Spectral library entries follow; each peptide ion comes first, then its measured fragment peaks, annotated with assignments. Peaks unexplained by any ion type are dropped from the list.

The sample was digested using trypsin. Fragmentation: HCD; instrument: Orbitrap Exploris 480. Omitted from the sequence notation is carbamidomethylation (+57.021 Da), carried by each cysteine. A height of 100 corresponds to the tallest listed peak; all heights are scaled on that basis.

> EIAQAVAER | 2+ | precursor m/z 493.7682
143.12 | 50 int. AV-CO
171.11 | 21 int. AV
173.09 | 12 int. AE-CO
175.12 | 47 y1
200.10 | 31 int. AQ
201.09 | 19 int. AE
215.14 | 100 a2
225.12 | 9 b2-H2O
243.13 | 20 b2
271.14 | 9 int. AQA
296.16 | 12 b3-H2O
328.18 | 11 y6-H2O(2+)
375.20 | 29 y3
474.27 | 33 y4
545.30 | 67 y5
656.34 | 17 y6-NH3
673.36 | 32 y6
744.40 | 79 y7
812.41 | 9 b8
ID confidence: secure